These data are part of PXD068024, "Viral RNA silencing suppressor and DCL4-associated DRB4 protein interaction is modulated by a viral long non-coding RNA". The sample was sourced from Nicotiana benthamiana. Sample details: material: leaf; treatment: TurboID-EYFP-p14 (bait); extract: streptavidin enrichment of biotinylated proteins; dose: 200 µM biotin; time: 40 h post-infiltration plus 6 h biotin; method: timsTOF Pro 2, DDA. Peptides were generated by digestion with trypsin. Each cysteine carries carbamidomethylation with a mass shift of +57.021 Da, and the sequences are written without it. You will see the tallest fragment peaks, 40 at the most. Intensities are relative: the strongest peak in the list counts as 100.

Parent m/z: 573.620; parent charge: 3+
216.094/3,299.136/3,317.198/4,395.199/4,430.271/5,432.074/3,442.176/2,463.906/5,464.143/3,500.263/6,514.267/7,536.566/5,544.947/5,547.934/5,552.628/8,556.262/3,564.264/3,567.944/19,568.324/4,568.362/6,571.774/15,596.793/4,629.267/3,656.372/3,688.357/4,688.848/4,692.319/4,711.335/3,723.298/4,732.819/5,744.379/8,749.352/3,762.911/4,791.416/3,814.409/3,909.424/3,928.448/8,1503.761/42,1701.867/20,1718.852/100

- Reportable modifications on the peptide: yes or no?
  Yes, the peptide is modified: oxidation on M11.

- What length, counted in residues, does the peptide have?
  15 residues.

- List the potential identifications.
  {"SQQDINKNVDM[+15.9949]IAAR": "99%"}

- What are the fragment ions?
  317.198: y3
430.271: y4
791.416: y7
688.357: y12++
1503.761: y13
216.094: b2
814.409: b7
928.448: b8
514.267: b9++
571.774: b10++
567.944: p-NH3+++
1718.852: p